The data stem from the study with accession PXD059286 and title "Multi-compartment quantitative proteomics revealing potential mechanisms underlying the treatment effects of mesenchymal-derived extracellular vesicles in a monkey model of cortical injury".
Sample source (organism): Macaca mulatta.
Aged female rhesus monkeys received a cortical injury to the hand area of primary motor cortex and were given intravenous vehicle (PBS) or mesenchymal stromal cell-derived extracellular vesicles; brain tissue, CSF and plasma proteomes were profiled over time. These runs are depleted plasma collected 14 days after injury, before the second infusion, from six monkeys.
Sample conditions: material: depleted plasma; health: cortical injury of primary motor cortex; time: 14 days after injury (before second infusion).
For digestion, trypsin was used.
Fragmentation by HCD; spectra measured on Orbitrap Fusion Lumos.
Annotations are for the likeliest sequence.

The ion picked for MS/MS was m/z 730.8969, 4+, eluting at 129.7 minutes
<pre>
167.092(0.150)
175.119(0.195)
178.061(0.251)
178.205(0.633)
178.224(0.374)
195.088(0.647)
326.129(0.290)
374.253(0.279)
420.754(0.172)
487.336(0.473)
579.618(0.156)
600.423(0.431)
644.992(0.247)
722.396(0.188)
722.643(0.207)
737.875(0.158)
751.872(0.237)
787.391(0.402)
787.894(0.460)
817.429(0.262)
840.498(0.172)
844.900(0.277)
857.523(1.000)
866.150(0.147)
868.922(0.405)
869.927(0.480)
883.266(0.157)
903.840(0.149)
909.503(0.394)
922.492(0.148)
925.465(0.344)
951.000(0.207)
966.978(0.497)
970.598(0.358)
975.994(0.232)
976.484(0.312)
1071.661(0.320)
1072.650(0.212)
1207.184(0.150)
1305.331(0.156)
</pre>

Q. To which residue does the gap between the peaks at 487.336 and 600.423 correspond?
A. Measured gap 113.087 versus residue mass 113.084: a match to leucine or isoleucine (L/I).

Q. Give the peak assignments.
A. 857.523: y(7)+, 195.088: b(2)+, 966.978: b(16)-H2O++, 487.336: y(4)+, 787.894: b(13)++ iso1, 600.423: y(5)+, 868.922: b(14)++, 787.391: b(13)++, 909.503: y(22)+++, 970.598: y(8)+, 925.465: b(15)++, 1071.661: y(9)+, 326.129: b(3)+, 374.253: y(3)+, 751.872: b(12)++, 975.994: b(16)++, 175.119: y(1)+, 420.754: y(7)-NH3++, 840.498: y(7)-NH3+, 579.618: b(14)+++, 167.092: a(2)+

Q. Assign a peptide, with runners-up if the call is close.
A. GHMLENHVERLWAYLTIQELLAKR
How sure: 99%

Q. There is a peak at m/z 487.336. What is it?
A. Ion y(4)+ is the peak at m/z 487.336: the last 4 residues (LAKR), charge 1+.

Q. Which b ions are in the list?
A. b2, b3, b12, b13, b14, b15 and b16.

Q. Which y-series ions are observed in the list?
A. y1, y3, y4, y5, y7, y8, y9 and y22.

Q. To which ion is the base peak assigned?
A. m/z 857.523 is due to y(7)+, that is, the last 7 residues (QELLAKR), charge 1+.